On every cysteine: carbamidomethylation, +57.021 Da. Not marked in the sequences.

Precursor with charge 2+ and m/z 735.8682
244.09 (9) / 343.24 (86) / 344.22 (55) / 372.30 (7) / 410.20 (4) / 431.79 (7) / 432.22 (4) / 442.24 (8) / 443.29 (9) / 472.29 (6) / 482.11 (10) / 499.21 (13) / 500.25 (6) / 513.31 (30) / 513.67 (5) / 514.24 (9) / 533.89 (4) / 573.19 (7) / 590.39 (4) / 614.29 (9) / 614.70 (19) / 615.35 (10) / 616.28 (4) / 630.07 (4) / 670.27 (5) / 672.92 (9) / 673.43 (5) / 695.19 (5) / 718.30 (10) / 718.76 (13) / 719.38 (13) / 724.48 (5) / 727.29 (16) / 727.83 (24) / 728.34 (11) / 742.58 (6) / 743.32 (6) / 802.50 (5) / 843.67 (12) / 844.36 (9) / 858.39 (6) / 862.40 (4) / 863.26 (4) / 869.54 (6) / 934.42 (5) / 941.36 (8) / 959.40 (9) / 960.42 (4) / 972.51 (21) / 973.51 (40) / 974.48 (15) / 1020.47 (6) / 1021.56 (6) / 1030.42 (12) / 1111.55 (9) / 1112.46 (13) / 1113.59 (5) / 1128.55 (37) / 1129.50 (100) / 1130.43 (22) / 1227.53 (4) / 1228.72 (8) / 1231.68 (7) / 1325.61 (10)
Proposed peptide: DQVGVGNCGAAVPVK (very strong)
Elemental formula: C61H103N19O21S; Calculated mass: 1469.7297 Da; Backbone bonds with an ion: 7 of 14; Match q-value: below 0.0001; Protein's organism: Prymnesium parvum; Observed mass: 1469.722 Da; Stretches of unproven order: D1-Q2, G4-V5, G6-N7, C8-A10, P13-K15
Peak identities: b2+ at 244.09, y3+ at 343.24, a4+ at 372.30, y4+ at 442.24, b5-NH3+ at 482.11, b5+ at 499.21, y5+ at 513.31, y13++ at 614.29, b7+ at 670.27, precursor-NH3++ at 727.83, b10-NH3+ at 941.36, y10+ at 972.51, y12-NH3+ or b12-NH3+ at 1111.55, y12+ at 1128.55, y13+ at 1227.53

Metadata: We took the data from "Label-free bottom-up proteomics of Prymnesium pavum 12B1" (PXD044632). Sample species: Prymnesium parvum. Conditions of this sample: strain: 12B1; material: lyophilized cell pellet; extract: tryptic peptides (urea/SDS lysate). Proteolysis: trypsin. MS/MS on Orbitrap Fusion, fragmentation by CID. Fragment tolerance: 0.5 m/z.